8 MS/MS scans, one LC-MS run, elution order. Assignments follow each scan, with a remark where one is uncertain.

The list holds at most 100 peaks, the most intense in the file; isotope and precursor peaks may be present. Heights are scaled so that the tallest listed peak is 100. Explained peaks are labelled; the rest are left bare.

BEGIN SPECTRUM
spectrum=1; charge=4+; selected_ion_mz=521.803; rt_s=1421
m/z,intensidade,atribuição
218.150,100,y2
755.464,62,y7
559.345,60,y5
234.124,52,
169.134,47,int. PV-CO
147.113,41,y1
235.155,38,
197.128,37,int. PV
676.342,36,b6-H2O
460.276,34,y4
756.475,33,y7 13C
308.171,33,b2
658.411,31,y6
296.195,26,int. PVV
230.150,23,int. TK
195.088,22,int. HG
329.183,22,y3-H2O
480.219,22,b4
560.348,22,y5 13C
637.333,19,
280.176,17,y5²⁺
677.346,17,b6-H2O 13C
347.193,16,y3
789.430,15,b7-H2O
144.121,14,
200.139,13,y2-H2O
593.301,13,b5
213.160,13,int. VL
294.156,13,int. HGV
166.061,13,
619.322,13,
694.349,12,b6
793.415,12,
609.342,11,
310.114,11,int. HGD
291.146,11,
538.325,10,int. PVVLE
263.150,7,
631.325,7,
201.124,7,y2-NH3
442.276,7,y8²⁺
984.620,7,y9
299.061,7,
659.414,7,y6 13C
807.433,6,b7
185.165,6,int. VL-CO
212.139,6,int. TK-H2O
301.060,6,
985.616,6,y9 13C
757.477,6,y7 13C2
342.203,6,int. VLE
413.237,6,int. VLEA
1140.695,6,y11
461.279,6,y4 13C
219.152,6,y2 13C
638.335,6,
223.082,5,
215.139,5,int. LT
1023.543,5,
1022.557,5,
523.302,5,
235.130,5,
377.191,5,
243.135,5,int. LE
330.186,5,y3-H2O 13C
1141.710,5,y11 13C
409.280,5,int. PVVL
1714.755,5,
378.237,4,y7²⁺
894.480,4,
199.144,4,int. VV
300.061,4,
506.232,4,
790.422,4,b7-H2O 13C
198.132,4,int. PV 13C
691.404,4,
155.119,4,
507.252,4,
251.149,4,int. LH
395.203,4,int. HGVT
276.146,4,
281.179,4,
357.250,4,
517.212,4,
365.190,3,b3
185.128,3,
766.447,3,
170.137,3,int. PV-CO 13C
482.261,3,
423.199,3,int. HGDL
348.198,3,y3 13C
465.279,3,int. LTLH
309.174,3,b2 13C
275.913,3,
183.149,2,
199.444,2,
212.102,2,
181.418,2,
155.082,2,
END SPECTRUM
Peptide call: [+57.0215]-IHGDLTLHGVTKPVVLEAK, probability 0.65; alternatively IH[+57.0215]GDLTLHGVTKPVVLEAK, probability 0.10
Positional isomers that this scan does not fully resolve.

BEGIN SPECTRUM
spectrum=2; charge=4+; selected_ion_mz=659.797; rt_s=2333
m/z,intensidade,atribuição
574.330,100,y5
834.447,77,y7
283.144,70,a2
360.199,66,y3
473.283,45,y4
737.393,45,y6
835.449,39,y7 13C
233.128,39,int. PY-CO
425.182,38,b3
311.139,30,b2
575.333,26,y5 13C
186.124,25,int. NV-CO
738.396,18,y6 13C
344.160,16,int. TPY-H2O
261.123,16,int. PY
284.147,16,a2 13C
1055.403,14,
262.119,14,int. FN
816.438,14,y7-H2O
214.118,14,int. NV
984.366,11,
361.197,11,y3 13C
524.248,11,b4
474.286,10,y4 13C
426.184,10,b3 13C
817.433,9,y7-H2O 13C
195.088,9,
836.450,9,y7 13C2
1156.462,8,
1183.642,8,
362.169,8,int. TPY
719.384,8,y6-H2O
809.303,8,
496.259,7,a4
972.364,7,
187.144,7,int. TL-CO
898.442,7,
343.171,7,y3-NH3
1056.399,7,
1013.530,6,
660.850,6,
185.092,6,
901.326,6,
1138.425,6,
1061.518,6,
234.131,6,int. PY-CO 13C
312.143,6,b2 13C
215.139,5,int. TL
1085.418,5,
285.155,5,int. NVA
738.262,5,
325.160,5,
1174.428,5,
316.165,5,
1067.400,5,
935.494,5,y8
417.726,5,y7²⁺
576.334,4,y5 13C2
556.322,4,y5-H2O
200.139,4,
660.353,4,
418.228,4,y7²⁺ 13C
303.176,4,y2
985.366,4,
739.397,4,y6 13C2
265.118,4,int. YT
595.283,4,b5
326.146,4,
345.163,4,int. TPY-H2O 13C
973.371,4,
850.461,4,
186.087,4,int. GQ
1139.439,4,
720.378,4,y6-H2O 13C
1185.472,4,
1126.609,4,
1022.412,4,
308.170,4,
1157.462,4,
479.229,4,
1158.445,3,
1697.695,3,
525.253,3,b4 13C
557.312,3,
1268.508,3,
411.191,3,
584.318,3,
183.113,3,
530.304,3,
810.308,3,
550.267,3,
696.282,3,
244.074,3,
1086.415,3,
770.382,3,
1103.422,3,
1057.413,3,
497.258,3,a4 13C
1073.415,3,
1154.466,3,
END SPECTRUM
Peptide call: YFNVAGAC[+57.0215]MH[+57.0215]NDYTTPYTLGQR, probability 0.40; alternatively YFNVAGAC[+57.0215]M[+57.0215]HNDYTTPYTLGQR, probability 0.25; alternatively YFNVAGAC[+57.0215]MHND[+57.0215]YTTPYTLGQR, probability 0.10
Positional isomers that this scan does not fully resolve.

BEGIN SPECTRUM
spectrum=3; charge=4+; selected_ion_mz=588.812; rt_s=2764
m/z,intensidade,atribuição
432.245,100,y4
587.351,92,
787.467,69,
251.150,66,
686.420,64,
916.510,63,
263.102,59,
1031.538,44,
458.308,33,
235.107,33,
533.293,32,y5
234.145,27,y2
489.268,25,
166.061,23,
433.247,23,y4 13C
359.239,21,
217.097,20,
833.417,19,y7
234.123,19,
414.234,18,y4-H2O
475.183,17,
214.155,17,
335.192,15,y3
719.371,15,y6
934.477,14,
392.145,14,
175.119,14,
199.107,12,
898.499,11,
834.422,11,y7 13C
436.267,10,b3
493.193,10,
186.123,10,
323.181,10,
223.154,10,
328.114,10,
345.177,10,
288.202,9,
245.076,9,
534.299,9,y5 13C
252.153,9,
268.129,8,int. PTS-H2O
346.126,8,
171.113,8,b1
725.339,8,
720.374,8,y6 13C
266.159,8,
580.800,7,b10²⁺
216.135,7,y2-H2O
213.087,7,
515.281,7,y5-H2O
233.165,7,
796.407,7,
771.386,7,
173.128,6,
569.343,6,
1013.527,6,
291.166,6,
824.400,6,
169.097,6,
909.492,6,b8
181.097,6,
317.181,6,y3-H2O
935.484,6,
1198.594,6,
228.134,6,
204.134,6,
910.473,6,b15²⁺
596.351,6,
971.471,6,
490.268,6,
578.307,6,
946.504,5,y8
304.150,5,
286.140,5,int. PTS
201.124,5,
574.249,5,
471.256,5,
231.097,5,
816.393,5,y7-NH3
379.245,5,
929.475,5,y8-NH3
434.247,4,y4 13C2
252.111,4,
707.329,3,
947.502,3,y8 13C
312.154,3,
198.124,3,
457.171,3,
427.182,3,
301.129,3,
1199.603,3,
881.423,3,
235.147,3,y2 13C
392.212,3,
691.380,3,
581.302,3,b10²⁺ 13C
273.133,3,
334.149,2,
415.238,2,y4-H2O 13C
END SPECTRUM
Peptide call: [+57.0215]-IHKPGYGVHNVFINWTPTSK, probability 0.30; alternatively IHK[+57.0215]PGYGVHNVFINWTPTSK, probability 0.25; alternatively IHKPGYGVH[+57.0215]NVFINWTPTSK, probability 0.10
Positional isomers that this scan does not fully resolve.

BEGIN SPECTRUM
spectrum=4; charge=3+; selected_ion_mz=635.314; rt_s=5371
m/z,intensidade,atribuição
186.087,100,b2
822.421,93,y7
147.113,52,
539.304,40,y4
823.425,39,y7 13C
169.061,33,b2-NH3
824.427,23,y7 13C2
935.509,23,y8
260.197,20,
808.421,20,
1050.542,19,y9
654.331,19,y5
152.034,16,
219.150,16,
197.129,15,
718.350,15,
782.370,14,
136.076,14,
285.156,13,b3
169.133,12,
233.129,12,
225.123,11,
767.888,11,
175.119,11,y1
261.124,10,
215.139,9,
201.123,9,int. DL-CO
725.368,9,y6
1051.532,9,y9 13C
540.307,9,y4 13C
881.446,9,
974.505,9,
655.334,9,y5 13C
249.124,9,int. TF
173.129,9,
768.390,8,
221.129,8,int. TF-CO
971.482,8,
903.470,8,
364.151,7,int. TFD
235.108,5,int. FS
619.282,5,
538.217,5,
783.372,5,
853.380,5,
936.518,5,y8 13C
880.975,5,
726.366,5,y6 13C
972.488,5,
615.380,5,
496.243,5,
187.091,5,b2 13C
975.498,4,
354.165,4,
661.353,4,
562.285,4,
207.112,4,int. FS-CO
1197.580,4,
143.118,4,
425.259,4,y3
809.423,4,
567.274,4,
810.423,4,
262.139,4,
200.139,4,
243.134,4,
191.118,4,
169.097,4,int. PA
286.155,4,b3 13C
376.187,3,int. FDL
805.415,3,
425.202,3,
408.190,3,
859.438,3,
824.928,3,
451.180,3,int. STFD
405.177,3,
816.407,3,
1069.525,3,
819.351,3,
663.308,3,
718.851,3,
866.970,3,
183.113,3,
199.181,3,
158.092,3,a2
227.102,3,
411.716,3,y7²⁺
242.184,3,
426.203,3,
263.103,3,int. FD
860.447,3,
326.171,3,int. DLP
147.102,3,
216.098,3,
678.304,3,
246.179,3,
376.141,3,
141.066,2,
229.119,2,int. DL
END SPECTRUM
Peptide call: GQVFSSTFDLPAN[+0.9840]NHIR, probability 0.90; alternatively GQVFSSTFDLPANN[+0.9840]HIR, probability 0.10
Positional isomers that this scan does not fully resolve.
Chemical formula: C84H126N24O27 | Taxon: Helicobacter pylori

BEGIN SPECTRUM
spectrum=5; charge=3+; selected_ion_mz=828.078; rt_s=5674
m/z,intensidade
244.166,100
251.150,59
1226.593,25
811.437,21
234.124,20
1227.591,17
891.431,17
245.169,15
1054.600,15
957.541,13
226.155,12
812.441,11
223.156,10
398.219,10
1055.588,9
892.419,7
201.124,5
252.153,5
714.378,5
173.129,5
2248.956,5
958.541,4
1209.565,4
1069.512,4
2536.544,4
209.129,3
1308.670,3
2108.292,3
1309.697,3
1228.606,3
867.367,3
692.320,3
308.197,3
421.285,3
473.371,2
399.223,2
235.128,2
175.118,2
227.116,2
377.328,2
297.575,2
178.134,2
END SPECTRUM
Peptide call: not identified

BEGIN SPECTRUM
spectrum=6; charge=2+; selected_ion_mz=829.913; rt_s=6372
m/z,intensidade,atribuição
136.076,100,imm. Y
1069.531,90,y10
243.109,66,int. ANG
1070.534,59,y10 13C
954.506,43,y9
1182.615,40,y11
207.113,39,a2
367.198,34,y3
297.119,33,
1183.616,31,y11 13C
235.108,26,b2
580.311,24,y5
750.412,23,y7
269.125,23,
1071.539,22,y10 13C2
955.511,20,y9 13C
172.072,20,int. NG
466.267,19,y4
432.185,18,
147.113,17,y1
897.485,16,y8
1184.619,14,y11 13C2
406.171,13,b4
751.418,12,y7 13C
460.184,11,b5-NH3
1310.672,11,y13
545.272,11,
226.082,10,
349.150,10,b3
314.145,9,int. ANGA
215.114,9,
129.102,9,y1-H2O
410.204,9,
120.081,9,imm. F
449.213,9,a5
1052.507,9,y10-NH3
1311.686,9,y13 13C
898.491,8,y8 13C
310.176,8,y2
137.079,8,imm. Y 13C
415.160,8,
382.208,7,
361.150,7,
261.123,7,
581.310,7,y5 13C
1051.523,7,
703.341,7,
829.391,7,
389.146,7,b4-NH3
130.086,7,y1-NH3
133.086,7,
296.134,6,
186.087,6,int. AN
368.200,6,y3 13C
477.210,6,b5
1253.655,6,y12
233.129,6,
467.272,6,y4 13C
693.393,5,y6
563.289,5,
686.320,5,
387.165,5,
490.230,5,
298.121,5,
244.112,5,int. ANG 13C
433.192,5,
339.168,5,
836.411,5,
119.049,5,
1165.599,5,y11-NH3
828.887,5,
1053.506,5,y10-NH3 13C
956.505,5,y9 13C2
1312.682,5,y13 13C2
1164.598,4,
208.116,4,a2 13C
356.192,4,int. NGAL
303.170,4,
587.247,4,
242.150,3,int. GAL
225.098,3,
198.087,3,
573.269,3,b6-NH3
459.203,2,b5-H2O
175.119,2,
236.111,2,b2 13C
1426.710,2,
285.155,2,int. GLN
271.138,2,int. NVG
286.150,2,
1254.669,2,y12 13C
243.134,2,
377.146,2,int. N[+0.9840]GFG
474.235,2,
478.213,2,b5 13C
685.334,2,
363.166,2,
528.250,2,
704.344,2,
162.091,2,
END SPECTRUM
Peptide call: YANGALN[+0.9840]GFGLNVGYK, probability 0.99
Chemical formula: C76H111N19O23

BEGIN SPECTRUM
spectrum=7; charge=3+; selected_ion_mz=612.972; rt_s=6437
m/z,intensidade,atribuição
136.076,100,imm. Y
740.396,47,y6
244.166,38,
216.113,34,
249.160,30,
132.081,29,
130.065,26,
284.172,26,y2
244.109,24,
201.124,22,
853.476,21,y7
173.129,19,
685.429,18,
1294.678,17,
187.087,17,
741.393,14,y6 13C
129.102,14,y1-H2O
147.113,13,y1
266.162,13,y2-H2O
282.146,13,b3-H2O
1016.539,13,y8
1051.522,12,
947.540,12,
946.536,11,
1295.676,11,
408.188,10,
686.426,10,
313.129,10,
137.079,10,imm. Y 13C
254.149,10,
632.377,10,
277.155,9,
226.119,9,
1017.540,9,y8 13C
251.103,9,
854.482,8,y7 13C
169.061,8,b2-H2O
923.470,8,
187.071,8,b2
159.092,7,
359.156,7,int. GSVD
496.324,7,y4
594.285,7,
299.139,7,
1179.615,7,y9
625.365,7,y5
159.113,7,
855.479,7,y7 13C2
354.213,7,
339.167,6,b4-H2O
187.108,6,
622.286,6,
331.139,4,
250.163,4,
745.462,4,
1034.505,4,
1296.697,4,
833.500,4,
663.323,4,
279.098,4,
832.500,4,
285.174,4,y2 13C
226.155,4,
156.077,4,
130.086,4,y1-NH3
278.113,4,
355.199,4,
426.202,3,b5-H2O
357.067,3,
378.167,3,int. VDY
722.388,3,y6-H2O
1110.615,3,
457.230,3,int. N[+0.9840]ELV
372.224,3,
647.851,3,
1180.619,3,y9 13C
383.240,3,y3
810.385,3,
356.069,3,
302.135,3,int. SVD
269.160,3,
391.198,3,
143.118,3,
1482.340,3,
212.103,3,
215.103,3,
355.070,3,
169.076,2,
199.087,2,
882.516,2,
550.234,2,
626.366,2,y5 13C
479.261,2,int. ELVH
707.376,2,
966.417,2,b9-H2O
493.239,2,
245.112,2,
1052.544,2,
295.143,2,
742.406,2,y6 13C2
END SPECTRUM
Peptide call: EGLGSVDYYIN[+0.9840]ELVHK, probability 0.99
Chemical formula: C83H125N19O28 | Taxon: Helicobacter pylori

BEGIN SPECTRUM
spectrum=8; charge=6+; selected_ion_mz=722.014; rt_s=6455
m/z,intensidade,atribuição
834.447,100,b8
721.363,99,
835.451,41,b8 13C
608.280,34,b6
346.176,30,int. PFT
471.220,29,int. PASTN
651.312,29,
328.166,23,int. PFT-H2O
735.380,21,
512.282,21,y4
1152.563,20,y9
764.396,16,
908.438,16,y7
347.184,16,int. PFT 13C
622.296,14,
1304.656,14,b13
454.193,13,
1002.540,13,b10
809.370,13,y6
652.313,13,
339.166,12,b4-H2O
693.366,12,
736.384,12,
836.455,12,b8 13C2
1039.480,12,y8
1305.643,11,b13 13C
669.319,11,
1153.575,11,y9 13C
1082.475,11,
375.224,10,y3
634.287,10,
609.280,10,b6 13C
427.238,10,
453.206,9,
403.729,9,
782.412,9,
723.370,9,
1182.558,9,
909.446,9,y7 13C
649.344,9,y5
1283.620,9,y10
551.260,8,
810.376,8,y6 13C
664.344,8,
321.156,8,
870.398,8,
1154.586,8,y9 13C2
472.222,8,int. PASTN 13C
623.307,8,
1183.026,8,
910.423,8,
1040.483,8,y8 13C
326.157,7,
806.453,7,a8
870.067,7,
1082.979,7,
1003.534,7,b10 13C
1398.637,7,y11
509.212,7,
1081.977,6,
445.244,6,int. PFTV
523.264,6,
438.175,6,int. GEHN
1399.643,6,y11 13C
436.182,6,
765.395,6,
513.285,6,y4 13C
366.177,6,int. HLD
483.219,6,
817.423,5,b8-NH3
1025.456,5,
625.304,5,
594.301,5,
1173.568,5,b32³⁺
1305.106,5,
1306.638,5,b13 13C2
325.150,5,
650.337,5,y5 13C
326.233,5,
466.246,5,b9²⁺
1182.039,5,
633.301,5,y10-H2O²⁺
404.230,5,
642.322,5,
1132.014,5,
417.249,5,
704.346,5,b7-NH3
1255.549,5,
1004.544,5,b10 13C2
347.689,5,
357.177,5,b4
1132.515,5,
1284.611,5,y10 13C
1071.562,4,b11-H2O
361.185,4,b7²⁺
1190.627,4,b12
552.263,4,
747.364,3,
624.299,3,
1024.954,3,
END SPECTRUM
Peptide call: VAGEHNILPASTNPTIPFTVNTEAEH[+57.0215]MDMLMVC[+57.0215]HHLDK, probability 0.20; alternatively VAGEHNILPASTNPTIPFTVNTEAEHM[+57.0215]DMLMVC[+57.0215]HHLDK, probability 0.05; alternatively VAGEHNILPASTNPTIPFTVNTEAE[+57.0215]HMDMLMVC[+57.0215]HHLDK, probability 0.05; alternatively VAGEHNILPASTNPTIPFTVNTE[+57.0215]AEHMDMLMVC[+57.0215]HHLDK, probability 0.05
Positional isomers that this scan does not fully resolve.

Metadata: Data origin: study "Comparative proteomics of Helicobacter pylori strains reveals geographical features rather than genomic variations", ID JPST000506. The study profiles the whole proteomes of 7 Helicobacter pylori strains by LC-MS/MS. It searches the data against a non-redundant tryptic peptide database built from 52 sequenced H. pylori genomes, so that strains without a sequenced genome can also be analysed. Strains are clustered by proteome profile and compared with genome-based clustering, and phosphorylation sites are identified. Protein cleavage by trypsin.